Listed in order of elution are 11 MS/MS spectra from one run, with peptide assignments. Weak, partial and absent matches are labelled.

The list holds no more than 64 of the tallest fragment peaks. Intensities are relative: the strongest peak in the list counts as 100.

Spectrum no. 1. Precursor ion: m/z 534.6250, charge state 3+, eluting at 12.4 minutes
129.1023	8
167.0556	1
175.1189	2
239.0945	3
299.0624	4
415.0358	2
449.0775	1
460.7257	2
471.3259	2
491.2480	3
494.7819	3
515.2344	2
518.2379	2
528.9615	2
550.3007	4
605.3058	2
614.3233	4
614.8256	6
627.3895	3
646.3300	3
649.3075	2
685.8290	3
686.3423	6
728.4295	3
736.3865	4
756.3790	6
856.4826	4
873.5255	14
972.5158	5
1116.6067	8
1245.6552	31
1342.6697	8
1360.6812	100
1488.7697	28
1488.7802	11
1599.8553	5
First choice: IKDEQDQTLSLRR
Certainty: 0.99
Next best: none close
Monoisotopic mass: 1600.8533 Da
Precursor mass error: -0.1 ppm
Species: Chlamydomonas reinhardtii
Order taken from the database: Q7-R12
Fragment ions:
175.12: y1
494.78: y8^2
550.30: y9-17^2
614.83: y10-17^2
627.39: y5-17
736.39: y12-17^2
873.53: y7
1116.61: y9
1245.66: y10
1342.67: y11-18
1360.68: y11
1488.78: y12

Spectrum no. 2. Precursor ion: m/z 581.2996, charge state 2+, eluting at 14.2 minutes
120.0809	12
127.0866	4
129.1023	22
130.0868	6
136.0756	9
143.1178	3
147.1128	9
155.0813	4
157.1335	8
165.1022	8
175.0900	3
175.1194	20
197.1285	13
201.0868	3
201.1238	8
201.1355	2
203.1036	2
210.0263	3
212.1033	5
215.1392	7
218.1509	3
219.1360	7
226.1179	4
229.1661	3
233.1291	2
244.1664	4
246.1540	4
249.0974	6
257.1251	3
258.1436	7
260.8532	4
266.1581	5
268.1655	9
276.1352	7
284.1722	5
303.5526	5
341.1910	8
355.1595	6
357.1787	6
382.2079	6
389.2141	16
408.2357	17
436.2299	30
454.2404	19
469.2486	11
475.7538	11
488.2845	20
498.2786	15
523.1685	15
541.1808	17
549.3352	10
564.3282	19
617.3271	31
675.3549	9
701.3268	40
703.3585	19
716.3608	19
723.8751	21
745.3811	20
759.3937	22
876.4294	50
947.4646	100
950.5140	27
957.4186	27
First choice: LTAMQEVNAGK
Certainty: 0.99
Next best: none close
Monoisotopic mass: 1160.5860 Da
Precursor mass error: -1.1 ppm
Species: Chlamydomonas reinhardtii
Order taken from the database: L1-T2, N8-G10
Fragment ions:
129.10: y1-18
130.09: y1-17
147.11: y1
197.13: b2-18
215.14: b2
258.14: y3-17
268.17: b3-18
357.18: int. QEV
389.21: y4
488.28: y5
617.33: y6
745.38: y7
876.43: y8
947.46: y9

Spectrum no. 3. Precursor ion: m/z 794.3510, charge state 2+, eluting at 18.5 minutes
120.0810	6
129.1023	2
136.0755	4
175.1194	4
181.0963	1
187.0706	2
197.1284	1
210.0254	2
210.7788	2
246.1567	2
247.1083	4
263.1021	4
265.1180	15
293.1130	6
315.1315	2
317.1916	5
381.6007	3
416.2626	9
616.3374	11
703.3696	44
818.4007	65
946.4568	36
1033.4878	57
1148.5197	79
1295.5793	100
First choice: EYFDSQDSAEVAAR
Certainty: 0.99
Next best: none close
Monoisotopic mass: 1586.6849 Da
Precursor mass error: +1.6 ppm
Species: Chlamydomonas reinhardtii
Order taken from the database: E1-Y2, A9-E10
Fragment ions:
120.08: imm F
136.08: imm Y
175.12: y1
246.16: y2
263.10: int. FD
265.12: a2
293.11: b2
317.19: y3
416.26: y4
616.34: y6
703.37: y7
818.40: y8
946.46: y9
1033.49: y10
1148.52: y11
1295.58: y12

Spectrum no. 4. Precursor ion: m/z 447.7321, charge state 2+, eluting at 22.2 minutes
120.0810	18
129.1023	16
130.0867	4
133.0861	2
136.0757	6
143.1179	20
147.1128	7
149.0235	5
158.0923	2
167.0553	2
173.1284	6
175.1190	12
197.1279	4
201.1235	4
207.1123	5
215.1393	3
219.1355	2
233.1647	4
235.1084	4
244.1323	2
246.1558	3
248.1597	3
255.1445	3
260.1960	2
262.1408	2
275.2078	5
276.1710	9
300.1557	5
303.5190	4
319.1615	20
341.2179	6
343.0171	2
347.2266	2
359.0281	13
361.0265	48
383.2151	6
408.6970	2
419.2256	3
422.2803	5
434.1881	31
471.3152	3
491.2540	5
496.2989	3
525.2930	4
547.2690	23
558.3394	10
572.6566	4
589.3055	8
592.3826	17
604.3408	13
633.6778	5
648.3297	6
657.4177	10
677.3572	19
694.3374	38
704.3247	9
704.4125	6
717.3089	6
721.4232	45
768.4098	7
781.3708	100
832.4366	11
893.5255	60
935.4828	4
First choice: ISFIDGDK
Certainty: 0.99
Next best: none close
Monoisotopic mass: 893.4494 Da
Precursor mass error: +0.2 ppm
Species: Chlamydomonas reinhardtii
Order taken from the database: none
Fragment ions:
120.08: imm F
129.10: y1-18
130.09: y1-17
147.11: y1
173.13: a2
201.12: b2
244.13: y2-18
262.14: y2
319.16: y3
434.19: y4
547.27: y5
694.34: y6
781.37: y7

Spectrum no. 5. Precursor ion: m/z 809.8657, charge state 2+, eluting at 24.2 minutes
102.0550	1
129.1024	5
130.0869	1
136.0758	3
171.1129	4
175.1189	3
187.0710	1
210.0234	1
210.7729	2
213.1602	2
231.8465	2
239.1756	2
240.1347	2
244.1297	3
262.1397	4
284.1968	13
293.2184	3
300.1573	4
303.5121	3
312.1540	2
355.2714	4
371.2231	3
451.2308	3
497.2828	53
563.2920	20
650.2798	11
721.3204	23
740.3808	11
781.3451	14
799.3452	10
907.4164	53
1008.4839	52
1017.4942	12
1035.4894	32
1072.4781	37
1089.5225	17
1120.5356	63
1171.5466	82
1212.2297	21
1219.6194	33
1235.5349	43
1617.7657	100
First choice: [Gln->pyro-Glu]-QDLEDKSVAC[Carbamidomethyl]DLDK
Certainty: 0.90
Next best: none close
Monoisotopic mass: 1617.7192 Da
Precursor mass error: -1.5 ppm
Species: Chlamydomonas reinhardtii
Order taken from the database: Q1-K6, C10-L12, D13-K14
Fragment ions:
102.06: imm E
129.10: y1-18
130.09: y1-17
244.13: y2-18
262.14: y2
312.15: a3
650.28: y5
721.32: y6
799.35: b7
907.42: y8
1017.49: y9-18

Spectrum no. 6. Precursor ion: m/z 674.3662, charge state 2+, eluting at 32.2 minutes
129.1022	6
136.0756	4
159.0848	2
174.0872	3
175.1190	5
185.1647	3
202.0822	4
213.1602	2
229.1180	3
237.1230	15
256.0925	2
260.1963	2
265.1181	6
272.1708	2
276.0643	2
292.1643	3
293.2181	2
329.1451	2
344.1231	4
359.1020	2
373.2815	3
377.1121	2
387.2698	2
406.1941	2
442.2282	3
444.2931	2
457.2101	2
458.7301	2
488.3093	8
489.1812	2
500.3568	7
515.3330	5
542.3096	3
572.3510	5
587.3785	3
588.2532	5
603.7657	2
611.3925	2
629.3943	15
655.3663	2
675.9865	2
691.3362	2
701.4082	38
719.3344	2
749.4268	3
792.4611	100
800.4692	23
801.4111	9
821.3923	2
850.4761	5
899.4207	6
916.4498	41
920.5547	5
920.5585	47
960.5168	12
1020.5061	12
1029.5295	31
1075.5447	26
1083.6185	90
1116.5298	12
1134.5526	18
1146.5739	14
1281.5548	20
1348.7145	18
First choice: TYYKYELLVR
Certainty: 0.99
Next best: none close
Monoisotopic mass: 1346.7234 Da
Precursor mass error: -4.1 ppm
Species: Chlamydomonas reinhardtii
Order taken from the database: T1-Y2, L8-V9
Fragment ions:
136.08: imm Y
175.12: y1
237.12: a2
265.12: b2
387.27: y3
406.19: int. YEL
500.36: y4
542.31: y8^2
611.39: y5-18
629.39: y5
719.33: b5
792.46: y6
920.55: y7
1083.62: y8
Apparently also in the isolation window: NSADC[Carbamidomethyl]VNVDLLK (2+), giving b2 202.08, y2 260.20, y3 373.28, y4 488.31, y5 587.38, y8 960.52, y9 1075.54, y10 1146.57

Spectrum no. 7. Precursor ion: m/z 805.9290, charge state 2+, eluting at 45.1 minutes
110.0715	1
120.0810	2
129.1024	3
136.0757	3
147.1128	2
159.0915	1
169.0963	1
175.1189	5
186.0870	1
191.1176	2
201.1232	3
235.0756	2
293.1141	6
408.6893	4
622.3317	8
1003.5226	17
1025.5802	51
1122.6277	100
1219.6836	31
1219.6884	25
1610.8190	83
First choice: YEVPPPGAAAAALANAK
Certainty: 0.90
Next best: none close
Monoisotopic mass: 1609.8464 Da
Precursor mass error: -1.8 ppm
Species: Chlamydomonas reinhardtii
Order taken from the database: Y1-E2, P6-A16
Fragment ions:
129.10: y1-18
136.08: imm Y
147.11: y1
186.09: int. AN
201.12: y2-17
293.11: b2
1025.58: y12
1122.63: y13
1219.68: y14

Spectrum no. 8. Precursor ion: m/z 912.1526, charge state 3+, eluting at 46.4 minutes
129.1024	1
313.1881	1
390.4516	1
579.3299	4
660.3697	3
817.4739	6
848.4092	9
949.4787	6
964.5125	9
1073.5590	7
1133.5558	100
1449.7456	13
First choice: VPESGPLAGPPALVTSKPSTPGDYAAVR
Certainty: 0.60
Next best: none close
Fragment ions:
313.19: int. SKP
579.33: y5
848.41: y8
949.48: y9
1073.56: b12
1133.56: y11
1449.75: y14

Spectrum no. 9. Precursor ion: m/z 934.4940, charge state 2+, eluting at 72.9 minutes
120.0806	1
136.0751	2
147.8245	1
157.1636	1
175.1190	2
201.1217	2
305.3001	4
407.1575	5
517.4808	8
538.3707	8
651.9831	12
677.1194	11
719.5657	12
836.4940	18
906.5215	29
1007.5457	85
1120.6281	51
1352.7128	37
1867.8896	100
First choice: EYNLDLITTAPTVVYR
Certainty: 0.90
Next best: none close
Monoisotopic mass: 1866.9727 Da
Precursor mass error: +0.4 ppm
Species: Chlamydomonas reinhardtii
Order taken from the database: E1-N3, L4-L6, T9-Y15
Fragment ions:
136.08: imm Y
175.12: y1
201.12: int. TV
407.16: b3
906.52: y8
1007.55: y9
1120.63: y10

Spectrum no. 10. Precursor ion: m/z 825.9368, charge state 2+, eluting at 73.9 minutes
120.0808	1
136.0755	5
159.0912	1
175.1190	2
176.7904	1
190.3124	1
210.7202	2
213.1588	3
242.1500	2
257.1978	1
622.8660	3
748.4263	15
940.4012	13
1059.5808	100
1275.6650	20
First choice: VLYTDPVDYLVTPR
Certainty: 0.90
Next best: none close
Monoisotopic mass: 1649.8665 Da
Precursor mass error: -4.5 ppm
Species: Chlamydomonas reinhardtii
Order taken from the database: V1-L2, T4-D5, P6-D8, Y9-P13
Fragment ions:
136.08: imm Y
175.12: y1
213.16: b2
748.43: y6
1059.58: y9
1275.67: y11

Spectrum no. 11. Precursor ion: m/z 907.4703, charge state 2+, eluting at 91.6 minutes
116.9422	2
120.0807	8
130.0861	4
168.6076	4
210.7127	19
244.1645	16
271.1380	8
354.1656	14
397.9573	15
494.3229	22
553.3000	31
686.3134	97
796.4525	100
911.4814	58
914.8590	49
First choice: QELFNALSDPALGVDPK
Certainty: 0.60
Next best: none close
Fragment ions:
120.08: imm F
130.09: y1-17
244.16: y2
354.17: b3-17
553.30: int. PALGVD
686.31: b6-17
796.45: y8
911.48: y9

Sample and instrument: Sampled organism(s): Chlamydomonas reinhardtii. Conditions of this sample: material: cells, membrane-enriched pellet; treatment: UV-B; time: 16 h; medium: High Salt Medium. Peptides were produced with trypsin as the protease. Run on Q Exactive HF.